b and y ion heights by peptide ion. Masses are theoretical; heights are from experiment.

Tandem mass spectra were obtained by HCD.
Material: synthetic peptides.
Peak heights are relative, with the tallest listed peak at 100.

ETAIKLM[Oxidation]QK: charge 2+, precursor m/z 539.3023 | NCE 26
147.113 ... 16 "y1"
231.098 ... 19 "b2"
275.171 ... 12 "y2"
302.135 ... 41 "b3"
332.197 ... 7 "y5(2+)"
388.739 ... 14 "y6(2+)"
415.219 ... 14 "b4"
422.207 ... 22 "y3"
424.257 ... 71 "y7(2+)"
474.781 ... 74 "y8(2+)"
535.291 ... 63 "y4"
543.314 ... 2 "b5"
656.398 ... 7 "b6"
663.386 ... 100 "y5"
776.470 ... 40 "y6"
803.433 ... 7 "b7"
847.507 ... 50 "y7"
931.492 ... 11 "b8"
948.555 ... 2 "y8"

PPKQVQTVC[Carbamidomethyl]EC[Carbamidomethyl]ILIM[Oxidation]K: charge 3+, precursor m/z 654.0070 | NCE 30
147.113 ... 18 "y1"
195.113 ... 1 "b2"
275.671 ... 2 "b5(2+)"
294.148 ... 61 "y2"
323.208 ... 5 "b3"
339.700 ... 7 "b6(2+)"
390.224 ... 20 "b7(2+)"
397.219 ... 7 "y6(2+)"
407.232 ... 52 "y3"
439.758 ... 22 "b8(2+)"
451.266 ... 9 "b4"
461.740 ... 12 "y7(2+)"
519.774 ... 5 "b9(2+)"
520.316 ... 57 "y4"
541.756 ... 36 "y8(2+)"
550.335 ... 15 "b5"
584.295 ... 15 "b10(2+)"
591.290 ... 2 "y9(2+)"
633.400 ... 30 "y5"
664.310 ... 23 "b11(2+)"
678.393 ... 33 "b6"
720.852 ... 13 "b12(2+)"
777.394 ... 11 "b13(2+)"
779.441 ... 33 "b7"
793.431 ... 52 "y6"
833.936 ... 2 "b14(2+)"
878.509 ... 46 "b8"
922.474 ... 52 "y7"
931.980 ... 13 "y15(2+)"
1038.540 ... 7 "b9"
1082.504 ... 100 "y8"
1167.583 ... 9 "b10"
1181.573 ... 13 "y9"
1282.620 ... 5 "y10"

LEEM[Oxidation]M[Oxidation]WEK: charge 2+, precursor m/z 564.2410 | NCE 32
147.113 ... 43 "y1"
243.134 ... 100 "b2"
276.155 ... 19 "y2"
372.177 ... 9 "b3"
378.656 ... 4 "y5(2+)"
443.178 ... 7 "y6(2+)"
462.235 ... 26 "y3"
519.212 ... 4 "b4"
609.270 ... 30 "y4"
756.305 ... 24 "y5"
852.327 ... 8 "b6"
885.348 ... 88 "y6"
1014.391 ... 44 "y7"

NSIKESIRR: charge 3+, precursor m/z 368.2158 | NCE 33
175.119 ... 57 "y1"
202.082 ... 6 "b2"
266.172 ... 19 "y4(2+)"
330.693 ... 26 "y5(2+)"
394.741 ... 100 "y6(2+)"
451.283 ... 56 "y7(2+)"
494.799 ... 64 "y8(2+)"
531.336 ... 11 "y4"
660.379 ... 11 "y5"
788.474 ... 3 "y6"

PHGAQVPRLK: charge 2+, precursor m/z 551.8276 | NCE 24
147.113 ... 6 "y1"
235.119 ... 76 "b2"
260.197 ... 1 "y2"
292.140 ... 5 "b3"
363.178 ... 9 "b4"
422.233 ... 3 "b8(2+)"
434.772 ... 3 "y8(2+)"
478.775 ... 16 "b9(2+)"
491.236 ... 6 "b5"
503.301 ... 93 "y9(2+)"
513.351 ... 21 "y4"
590.305 ... 16 "b6"
612.419 ... 6 "y5"
740.478 ... 9 "y6"
811.515 ... 8 "y7"
868.536 ... 100 "y8"
1005.595 ... 2 "y9"

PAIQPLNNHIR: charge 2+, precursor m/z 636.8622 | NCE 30
169.097 ... 34 "b2"
175.119 ... 6 "y1"
282.181 ... 22 "b3"
288.203 ... 2 "y2"
410.240 ... 17 "b4"
432.246 ... 11 "y7(2+)"
539.305 ... 2 "y4"
552.817 ... 6 "y9(2+)"
653.348 ... 3 "y5"
766.432 ... 2 "y6"
863.485 ... 100 "y7"
991.543 ... 24 "y8"
1104.627 ... 9 "y9"
1175.664 ... 2 "y10"

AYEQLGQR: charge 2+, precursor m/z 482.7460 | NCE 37
175.119 ... 43 "y1"
235.108 ... 52 "b2"
237.145 ... 2 "y4(2+)"
301.174 ... 1 "y5(2+)"
303.178 ... 10 "y2"
360.199 ... 100 "y3"
364.150 ... 7 "b3"
473.283 ... 68 "y4"
492.209 ... 1 "b4"
601.342 ... 63 "y5"
605.293 ... 1 "b5"
730.384 ... 97 "y6"
893.448 ... 5 "y7"

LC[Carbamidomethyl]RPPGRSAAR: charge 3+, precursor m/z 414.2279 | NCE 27
175.119 ... 19 "y1"
274.122 ... 10 "b2"
404.225 ... 25 "y4"
406.230 ... 100 "y8(2+)"
419.229 ... 20 "b7(2+)"
430.223 ... 19 "b3"
533.782 ... 30 "b10(2+)"
564.296 ... 9 "y10(2+)"

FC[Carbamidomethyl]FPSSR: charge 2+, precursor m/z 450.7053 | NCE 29
175.119 ... 4 "y1"
223.622 ... 5 "y4(2+)"
262.151 ... 1 "y2"
297.156 ... 2 "y5(2+)"
308.106 ... 38 "b2"
349.183 ... 4 "y3"
377.171 ... 3 "y6(2+)"
446.236 ... 91 "y4"
455.175 ... 1 "b3"
593.304 ... 100 "y5"
753.335 ... 24 "y6"

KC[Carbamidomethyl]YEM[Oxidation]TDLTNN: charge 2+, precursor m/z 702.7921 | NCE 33
133.061 ... 92 "y1"
247.104 ... 100 "y2"
289.133 ... 20 "b2"
348.151 ... 31 "y3"
364.641 ... 15 "b5(2+)"
415.165 ... 5 "b6(2+)"
452.196 ... 18 "b3"
461.235 ... 3 "y4"
472.678 ... 21 "b7(2+)"
529.220 ... 4 "b8(2+)"
579.744 ... 14 "b9(2+)"
581.239 ... 22 "b4"
636.765 ... 2 "b10(2+)"
728.274 ... 21 "b5"
829.322 ... 11 "b6"
944.349 ... 72 "b7"
1057.433 ... 25 "b8"
1158.481 ... 13 "b9"
1272.524 ... 4 "b10"

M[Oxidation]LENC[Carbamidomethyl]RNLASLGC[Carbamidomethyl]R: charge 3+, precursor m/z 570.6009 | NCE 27
175.119 ... 5 "y1"
253.131 ... 1 "y4(2+)"
261.127 ... 17 "b2"
390.169 ... 10 "b3"
392.171 ... 20 "y3"
467.697 ... 16 "b7(2+)"
505.255 ... 12 "y4"
523.780 ... 2 "y9(2+)"
524.239 ... 16 "b8(2+)"
559.758 ... 10 "b9(2+)"
592.287 ... 60 "y5"
603.795 ... 19 "y10(2+)"
660.817 ... 59 "y11(2+)"
663.324 ... 41 "y6"
725.338 ... 100 "y12(2+)"
776.408 ... 2 "y7"
781.880 ... 24 "y13(2+)"
890.451 ... 2 "y8"
934.387 ... 2 "b7"

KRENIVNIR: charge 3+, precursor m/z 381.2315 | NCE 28
175.119 ... 37 "y1"
251.161 ... 4 "y4(2+)"
288.203 ... 21 "y2"
321.190 ... 7 "b5(2+)"
370.724 ... 6 "b6(2+)"
402.246 ... 100 "y3"
484.288 ... 3 "b8(2+)"
501.314 ... 56 "y4"
507.296 ... 14 "y8(2+)"
528.289 ... 10 "b4"
614.398 ... 4 "y5"
641.373 ... 11 "b5"

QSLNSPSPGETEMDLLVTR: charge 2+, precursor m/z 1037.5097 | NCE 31
175.119 ... 11 "y1"
216.098 ... 20 "b2"
276.167 ... 27 "y2"
329.182 ... 18 "b3"
375.235 ... 24 "y3"
443.225 ... 13 "b4"
488.319 ... 14 "y4"
530.257 ... 16 "b5"
601.403 ... 38 "y5"
627.310 ... 1 "b6"
680.842 ... 68 "y12(2+)"
714.342 ... 8 "b7"
716.430 ... 11 "y6"
724.359 ... 5 "y13(2+)"
772.885 ... 40 "y14(2+)"
816.401 ... 18 "y15(2+)"
847.471 ... 16 "y7"
929.964 ... 2 "y17(2+)"
973.480 ... 3 "y18(2+)"
976.513 ... 13 "y8"
997.458 ... 3 "b10"
1077.561 ... 36 "y9"
1206.604 ... 7 "y10"
1263.625 ... 17 "y11"
1360.678 ... 100 "y12"
1447.710 ... 17 "y13"
1544.762 ... 81 "y14"
1631.795 ... 12 "y15"
1745.837 ... 6 "y16"

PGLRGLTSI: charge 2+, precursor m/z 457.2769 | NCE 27
132.102 ... 70 "y1"
155.081 ... 13 "b2"
219.134 ... 100 "y2"
241.148 ... 1 "b5(2+)"
268.166 ... 2 "b3"
297.690 ... 17 "b6(2+)"
320.182 ... 12 "y3"
348.214 ... 54 "b7(2+)"
391.730 ... 58 "b8(2+)"
424.267 ... 10 "b4"
481.288 ... 5 "b5"
594.372 ... 51 "b6"
646.388 ... 10 "y6"
695.420 ... 58 "b7"
759.472 ... 17 "y7"
782.452 ... 87 "b8"
816.494 ... 83 "y8"